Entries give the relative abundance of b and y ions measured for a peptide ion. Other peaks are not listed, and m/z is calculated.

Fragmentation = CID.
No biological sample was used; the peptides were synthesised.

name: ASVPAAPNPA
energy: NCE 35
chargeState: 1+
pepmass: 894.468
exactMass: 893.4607
mz	Abundance	assignment
355.198	200	b4
398.203	4499	y4
426.235	200	b5
469.241	4599	y5
497.272	5200	b6
540.278	300	y6
594.325	1000	b7
637.330	1800	y7
708.367	3999	b8
736.399	200	y8
805.420	9999	b9
823.431	800	y9
$$$$

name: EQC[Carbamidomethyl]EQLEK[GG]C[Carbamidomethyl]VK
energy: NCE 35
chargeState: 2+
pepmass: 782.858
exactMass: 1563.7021
mz	Abundance	assignment
246.181	500	y2
258.108	500	b2
389.200	300	y5++
406.212	7001	y3
418.139	1700	b3
547.182	500	b4
574.292	200	y8++
648.350	9999	y4
654.308	6401	y9++
660.271	700	b9++
675.240	700	b5
709.806	2099	b10++
718.337	1500	y10++
777.392	1300	y5
788.324	500	b6
890.476	8197	y6
917.367	1800	b7
1018.535	5000	y7
1147.578	3000	y8
1159.505	1800	b8
1307.608	3200	y9
1319.536	300	b9
1418.604	2199	b10
$$$$

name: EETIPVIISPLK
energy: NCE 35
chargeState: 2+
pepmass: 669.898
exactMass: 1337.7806
mz	Abundance	assignment
259.092	100	b2
357.250	300	y3
360.140	300	b3
433.789	600	y8++
444.282	1800	y4
473.224	600	b4
540.855	100	y10++
557.366	1400	y5
570.277	100	b5
605.376	200	y11++
769.518	100	y7
782.429	100	b7
866.571	9999	y8
895.513	200	b8
979.655	200	y9
1079.598	100	b10
1080.703	500	y10
1192.682	100	b11
$$$$

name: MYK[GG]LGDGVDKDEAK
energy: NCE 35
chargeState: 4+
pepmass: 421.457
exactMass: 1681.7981
mz	Abundance	assignment
147.113	100	y1
218.150	700	y2
269.128	600	b3++
287.815	200	y8+++
295.111	1000	b2
295.661	100	y5++
325.670	1500	b4++
345.165	500	y10+++
347.193	300	y3
353.174	400	y6++
354.181	300	b5++
382.859	900	y11+++
402.709	1600	y7++
407.869	4499	b10+++
411.694	500	b6++
431.219	1300	y8++
462.219	100	y4
463.572	6298	y12+++
488.733	1100	y9++
489.739	600	b8++
512.905	100	b13+++
517.243	4199	y10++
517.927	9999	y13+++
537.249	500	b3
573.786	1500	y11++
650.333	100	b4
$$$$

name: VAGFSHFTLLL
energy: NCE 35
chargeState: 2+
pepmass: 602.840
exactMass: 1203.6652
mz	Abundance	assignment
245.186	1100	y2
358.270	200	y3
415.742	100	y7++
459.318	100	y4
480.751	1000	b9++
489.276	300	y8++
517.787	300	y9++
537.293	9999	b10++
553.306	200	y10++
743.445	100	y6
746.362	300	b7
830.477	400	y7
847.410	900	b8
960.494	4199	b9
977.545	400	y8
1034.567	700	y9
1073.578	1999	b10
$$$$

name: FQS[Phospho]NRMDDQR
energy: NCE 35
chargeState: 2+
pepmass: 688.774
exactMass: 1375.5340
mz	Abundance	assignment
276.134	100	b2
303.178	9999	y2
418.204	1200	y3
443.133	200	b3
467.712	1200	y7++
533.231	200	y4
551.211	1500	y8++
557.176	300	b4
601.718	300	b9++
615.240	400	y9++
664.272	600	y5
713.277	200	b5
820.373	100	y6
844.317	400	b6
934.416	200	y7
959.344	1100	b7
1074.371	4799	b8
1101.414	400	y8
$$$$

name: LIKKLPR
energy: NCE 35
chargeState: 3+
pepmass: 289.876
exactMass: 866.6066
mz	Abundance	assignment
136.589	600	y2++
175.119	700	y1
193.132	1400	y3++
227.175	1300	b2
242.186	1400	b4++
257.179	3601	y4++
272.172	9398	y2
298.728	2800	b5++
321.227	9999	y5++
347.255	1600	b6++
355.270	800	b3
377.769	9101	y6++
385.256	1300	y3
483.365	1100	b4
513.351	600	y4
$$$$

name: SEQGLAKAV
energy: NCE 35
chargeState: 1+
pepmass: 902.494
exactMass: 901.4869
mz	Abundance	assignment
317.218	800	y3
345.140	100	b3
388.255	800	y4
402.162	200	b4
501.340	100	y5
515.246	1400	b5
558.361	1100	y6
586.283	2500	b6
686.420	600	y7
714.378	1300	b7
785.415	9999	b8
$$$$

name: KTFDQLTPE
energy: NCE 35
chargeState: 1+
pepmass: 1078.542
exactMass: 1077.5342
mz	Abundance	assignment
492.245	600	b4
587.304	500	y5
620.304	300	b5
733.388	1800	b6
834.436	9999	b7
931.488	300	b8
$$$$